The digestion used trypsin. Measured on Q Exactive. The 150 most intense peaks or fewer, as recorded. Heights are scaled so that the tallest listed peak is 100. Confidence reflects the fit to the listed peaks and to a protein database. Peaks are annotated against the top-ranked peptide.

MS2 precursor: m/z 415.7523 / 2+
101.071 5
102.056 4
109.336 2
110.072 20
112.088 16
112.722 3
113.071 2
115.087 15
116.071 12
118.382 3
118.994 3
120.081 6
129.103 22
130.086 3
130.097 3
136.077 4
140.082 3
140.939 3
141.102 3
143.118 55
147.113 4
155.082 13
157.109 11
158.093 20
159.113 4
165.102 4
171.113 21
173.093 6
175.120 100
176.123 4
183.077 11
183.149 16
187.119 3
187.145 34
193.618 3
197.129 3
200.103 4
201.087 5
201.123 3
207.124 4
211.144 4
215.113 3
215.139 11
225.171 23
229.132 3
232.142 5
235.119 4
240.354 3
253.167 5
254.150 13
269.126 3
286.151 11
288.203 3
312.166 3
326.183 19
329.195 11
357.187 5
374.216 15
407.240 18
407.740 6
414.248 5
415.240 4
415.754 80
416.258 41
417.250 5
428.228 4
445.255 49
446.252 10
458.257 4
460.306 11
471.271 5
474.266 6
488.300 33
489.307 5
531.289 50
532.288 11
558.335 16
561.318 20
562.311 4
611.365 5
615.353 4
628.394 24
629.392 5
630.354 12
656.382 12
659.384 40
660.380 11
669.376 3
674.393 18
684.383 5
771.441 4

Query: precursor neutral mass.
Taking the proton mass 1.00728 off the m/z and then multiplying by 2 gives 829.490 Da.

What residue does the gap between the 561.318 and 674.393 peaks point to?
The match is leucine or isoleucine (L/I): gap 113.075, residue mass 113.084.

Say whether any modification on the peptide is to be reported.
Nope.

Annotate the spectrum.
112.088 imm R-NH3
120.081 imm F
157.109 y1-H2O
158.093 y1-NH3
175.120 y1
176.123 y1 isotope
229.132 y2-NH3
253.167 b2-NH3
326.183 y3-NH3
329.195 y6-NH3^2
407.240 p-NH3^2
407.740 p-NH3^2 isotope
415.754 p^2
416.258 p^2 isotope
460.306 a4
471.271 b4-NH3
488.300 b4
489.307 b4 isotope
561.318 y5
628.394 a6
629.392 a6 isotope
656.382 b6
674.393 y6

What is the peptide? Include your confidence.
RIFAPAR
Certainty: 0.95

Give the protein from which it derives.
Fatty acid synthase subunit beta (cel-2, V5IMJ4), residues 1194 to 1200.

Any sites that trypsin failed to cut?
1; cleavage was missed after R1.